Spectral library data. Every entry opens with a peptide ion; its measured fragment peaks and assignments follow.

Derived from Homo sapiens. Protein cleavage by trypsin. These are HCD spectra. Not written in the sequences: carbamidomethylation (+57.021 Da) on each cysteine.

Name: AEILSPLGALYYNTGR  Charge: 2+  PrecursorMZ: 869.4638
173.0923 4 a2
183.1497 3 PL-CO internal
199.1807 2 IL-CO internal
201.0874 25 b2
201.1240 4 LS internal
211.1440 1 PL internal
227.1755 4 IL internal
232.1404 1 y2
243.1340 2 EI internal
268.1660 2 PLG internal
270.1086 2
286.1766 6 a3
288.1198 7
296.1975 1 ILS-H2O internal
314.1720 41 b3
314.2075 6 ILS internal
333.1883 2 y3
339.2028 2 PLGA internal
355.1984 1 SPLG internal
356.1812 4
373.2088 2
383.1931 8
399.2626 4 a4
401.2037 17
426.2340 2
427.2552 8 b4
447.2318 5 y4
452.2867 2 PLGAL internal
469.2641 5
486.2937 5 a5
496.2764 5 b5-H2O
514.2875 9 b5
539.3192 2
610.2954 9 y5
611.2846 1
612.8237 23 y11²⁺
656.3385 10 y12²⁺
703.8740 2 y13-H2O²⁺
724.4238 2 b7
773.3585 16 y6
852.4836 2 b9
860.4590 2 prec-H2O²⁺
886.4452 13 y7
957.4776 8 y8
1014.5032 25 y9
1127.5829 7 y10
1128.6003 4
1207.6118 2 y11-NH3
1224.6396 100 y11
1225.8597 1
1311.6716 41 y12
1424.7524 9 y13
Posterior probability: 99%

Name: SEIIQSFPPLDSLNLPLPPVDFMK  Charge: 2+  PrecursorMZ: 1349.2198
199.1803 6
204.0437 9
217.0817 27 b2
227.1757 7
242.1496 14
245.1290 6
308.1971 6 PPL internal
311.1702 10
312.1562 7 b3-H2O
317.1270 11
326.1715 5 PLD internal
330.1656 61 b3
345.1566 6
409.2078 21 PPVD internal
415.1631 8
422.2397 13
423.2224 20 PPLD internal
425.2215 5 y3
433.1712 18
443.2490 16 b4
446.1694 12
477.2341 5
510.2576 6 PPLDS internal
515.1907 24
521.3101 8
528.2850 6
533.2020 20
540.2466 10 y4
546.2555 14
556.2780 10 PPVDF internal
571.3099 6 b5
592.3439 14
605.3333 5
611.2513 6
628.2752 38
640.3318 8 b6-H2O
646.2839 14
687.3214 7 PPVDFM internal
705.3279 9
736.3683 12 y6
737.3793 19
759.3688 22
815.4193 8 y7-H2O
816.4182 9
822.4712 9
830.4072 14
833.4211 100 y7
850.4672 24
946.5236 5
947.5126 25
1032.6198 6
1043.5596 30 y9
1060.6002 23
1062.6257 6
1156.6587 8
1157.6643 8
1271.7085 6
1307.7255 6
1333.6788 11
1470.8198 6 y13
1471.8304 7 y13 M+1
1796.9606 9
1893.0253 17 y17
1894.0197 41
Posterior probability: 99%

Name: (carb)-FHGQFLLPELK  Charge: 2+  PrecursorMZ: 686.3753
120.0808 26 immonium F
129.1023 36 y1-H2O
130.0863 16 y1-NH3
136.0758 39
143.1181 36
147.1130 47 y1
166.0612 9
175.1192 35
187.1447 15
195.0878 11 HG internal
199.1076 12 PE-CO internal
201.0874 14
211.1447 8 LP internal
213.0875 9
215.1393 17
219.1495 14
227.1028 44 PE internal
235.1186 8
235.1443 14
242.1857 10 y2-H2O
245.1855 10
251.1037 7
257.1396 17
260.1971 57 y2
283.1440 13
285.1347 28
294.1815 12
305.1593 14
328.1408 41 b2
333.1557 15 GQF internal
340.1866 26 LPE internal
362.1715 8
364.1507 14
371.2276 9 y3-H2O
373.1877 8
374.1902 9
381.2136 12
385.1620 16 b3
389.2381 10 y3
446.2393 15 GQFL internal
468.2242 19
470.2146 15 HGQF internal
485.2513 31
486.2923 100 y4
513.2206 27 b4
529.2847 11
583.2988 18
585.2863 8
591.3383 27 y10²⁺
599.3764 17 y5
632.2906 7 a5
642.3688 23
660.2894 38 b5
668.3101 7
696.3833 27
730.3666 15
745.3801 8 a6
773.3724 38 b6
843.4505 12
886.4594 22 b7
911.4821 13
939.5649 10
1044.6121 26 y9
1107.6046 10
Posterior probability: 99%

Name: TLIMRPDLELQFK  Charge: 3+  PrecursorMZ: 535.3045
101.0719 17 immonium Q
102.0559 12 immonium E
104.0537 3 immonium M
110.0722 8
120.0816 30 immonium F
129.1030 23 y1-H2O
130.0658 5
130.0869 13 y1-NH3
136.0764 18
142.1239 4
143.1187 14
147.1135 19 y1
159.0925 3
169.1341 4
171.1135 2
173.1291 5
175.1198 9
183.1135 3
183.1499 3
187.1450 100 a2
197.1298 3 b2-H2O
199.1810 6
200.1399 6
201.1241 5
215.1399 19 b2
217.1362 2
228.1349 2
242.1508 3 LQ internal
243.1348 2 LE internal
246.1818 2
260.0892 3
294.1822 16 y2
401.2353 4 IMR internal
405.2158 4 y3-NH3
442.2798 2
462.2700 6
502.2984 4
526.8060 3
529.3652 2
573.3188 2 y9²⁺
603.3475 4
613.3146 5
625.3298 2
638.8419 19 y10²⁺
645.2998 2
686.8763 3 y11-NH3²⁺
695.3835 55 y11²⁺
700.8472 2
717.4341 3
726.3967 3
732.3923 3
742.3569 3
751.9234 8 y12²⁺
758.3851 2
759.3987 4
828.4542 2
846.4747 3
855.4421 12
872.4784 3
959.5225 3
968.5262 8
983.4982 3
1096.5895 10
1243.6451 2
Posterior probability: 99%

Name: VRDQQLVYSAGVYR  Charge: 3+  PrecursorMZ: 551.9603
101.0711 11 immonium Q
110.0712 19
120.0805 12 b2-NH3²⁺
129.1019 30
130.0859 12
136.0753 78 immonium Y
143.1175 7
147.1123 20
154.0969 13
155.0810 14
172.1075 14
173.1280 9
175.1184 20 y1
182.0918 16
200.1023 14
230.1489 14
234.1440 8
258.6469 14
283.1390 13
284.1233 10
291.1651 9
294.1469 13
314.1627 14 b5²⁺
321.1544 17 y2-NH3
337.1855 15
338.1814 8 y2
348.1938 8
355.1959 13
356.7068 8
365.1801 10
378.1965 9
382.2075 9
383.1906 14
426.2693 7
435.2180 33
494.2701 47 y4
499.2591 12 b4
500.2993 8
516.2863 13
519.8265 32
520.3278 32
534.2884 32
543.2988 37
544.2274 9
565.3073 38 y5
585.3881 8
599.3235 14 a5
605.3232 57
611.8102 16
613.3837 39
627.3183 71 b5
652.3392 64 y6
704.3915 57
712.4078 35 a6
740.4022 62 b6
781.5077 19
803.4595 17
809.5029 22
811.4731 21 a7
815.4015 100 y7
839.4703 36 b7
904.5072 30
914.4691 19 y8
975.5432 8
Posterior probability: 99%

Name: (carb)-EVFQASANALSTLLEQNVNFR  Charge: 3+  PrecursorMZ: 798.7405
120.0806 26 immonium F
129.1024 11
145.0609 20 a1
147.1131 9
172.0719 17
173.0556 100 b1
175.1193 11 y1
186.0876 9 AN internal
200.1031 7 QA internal
201.1236 8 LS internal
212.1031 7
215.0773 37
215.1395 7 TL internal
219.1493 8 VF-CO internal
243.1342 7 LE internal
247.1448 11 VF internal
258.1092 12 EQ internal
260.1975 10
272.1242 76 b2
276.1340 32 FQ internal
283.1406 7
299.1725 7 NAL internal
300.1669 26
303.1018 10
322.1884 13 y2
328.1613 34 NVN internal
342.1780 7 QNV internal
343.1980 9
344.1555 14 ASAN internal
371.1935 10 LEQ internal
374.1384 13
375.2032 11 VFQ internal
376.1624 10
398.1695 7
419.1907 21 b3
436.2298 25 y3
441.2469 7
526.2255 14
535.3018 12 y4
539.3087 8
547.2529 9 b4
639.3161 8
649.3405 27 y5
690.3259 9
695.3842 7
760.3802 7 y6-NH3
777.4009 38 y6
807.4660 7
889.4280 7
906.4421 64 y7
961.4358 15 b9
1002.5122 9
1019.3415 7
1019.5261 70 y8
1132.6139 20 y9
1154.5891 7
1155.5969 9
1233.6570 17 y10
1234.6801 10
1268.6843 11
1320.6885 46 y11
1433.7789 19 y12
1449.7458 7
1505.8347 7
Posterior probability: 99%